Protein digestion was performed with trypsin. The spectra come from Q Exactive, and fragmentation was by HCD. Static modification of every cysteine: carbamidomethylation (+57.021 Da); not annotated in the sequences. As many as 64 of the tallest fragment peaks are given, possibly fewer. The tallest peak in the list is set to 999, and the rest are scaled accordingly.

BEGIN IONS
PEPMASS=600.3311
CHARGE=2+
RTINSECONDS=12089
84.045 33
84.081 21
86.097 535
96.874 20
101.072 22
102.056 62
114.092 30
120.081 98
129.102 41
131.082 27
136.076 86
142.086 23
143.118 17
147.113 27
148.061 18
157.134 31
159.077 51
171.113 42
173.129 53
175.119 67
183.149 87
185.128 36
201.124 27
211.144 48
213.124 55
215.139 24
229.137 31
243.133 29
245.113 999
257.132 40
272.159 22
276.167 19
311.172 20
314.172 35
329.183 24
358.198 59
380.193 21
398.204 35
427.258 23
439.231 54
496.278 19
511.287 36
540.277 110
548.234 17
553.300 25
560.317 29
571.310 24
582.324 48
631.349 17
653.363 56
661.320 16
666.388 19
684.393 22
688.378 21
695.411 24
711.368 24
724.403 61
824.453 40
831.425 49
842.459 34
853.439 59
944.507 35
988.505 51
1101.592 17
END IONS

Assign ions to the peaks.
148.061 y1
245.113 y2
358.198 y3
159.077 b2
272.159 b3
329.183 b4
842.459 b9
311.172 b4-H2O
398.204 b5-H2O
511.287 b6-H2O
582.324 b7-H2O
695.411 b8-H2O
824.453 b9-H2O
131.082 a2
143.118 internal LG-CO
157.134 internal AL-CO
171.113 internal LG
173.129 internal SI-CO
183.149 internal LP-CO
185.128 internal AL
201.124 internal SI
211.144 internal LP
215.139 internal LE-CO
243.133 internal LE
314.172 internal ALE
427.258 internal IALE
84.045 imm E-H2O
86.097 imm L/I
102.056 imm E

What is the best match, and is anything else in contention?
{"SALGSIALELPE": "99%"}

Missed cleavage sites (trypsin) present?
It has none.